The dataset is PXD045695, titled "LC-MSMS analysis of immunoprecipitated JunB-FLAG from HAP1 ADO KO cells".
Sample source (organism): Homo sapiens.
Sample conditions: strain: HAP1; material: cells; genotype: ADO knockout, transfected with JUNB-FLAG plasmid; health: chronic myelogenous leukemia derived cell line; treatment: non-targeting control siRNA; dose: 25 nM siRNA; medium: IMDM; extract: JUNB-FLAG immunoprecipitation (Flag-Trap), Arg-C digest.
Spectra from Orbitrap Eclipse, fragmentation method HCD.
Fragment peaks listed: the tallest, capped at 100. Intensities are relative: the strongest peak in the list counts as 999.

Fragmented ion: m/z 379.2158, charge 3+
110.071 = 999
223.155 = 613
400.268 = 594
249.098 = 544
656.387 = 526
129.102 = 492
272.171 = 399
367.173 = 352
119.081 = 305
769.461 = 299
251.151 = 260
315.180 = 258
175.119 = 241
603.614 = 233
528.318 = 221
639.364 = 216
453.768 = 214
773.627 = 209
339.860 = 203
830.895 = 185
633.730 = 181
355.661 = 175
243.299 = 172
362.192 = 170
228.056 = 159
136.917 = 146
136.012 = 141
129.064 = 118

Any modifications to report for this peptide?
The answer is no.

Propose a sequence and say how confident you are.
1. TQHIQQPRK 0.99

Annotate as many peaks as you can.
110.071 (imm. H) | 400.268 (y3) | 656.387 (y5) | 129.102 (y1-H2O) | 367.173 (b3) | 769.461 (y6) | 528.318 (y4) | 639.364 (y5-NH3) | 453.768 (y7^2)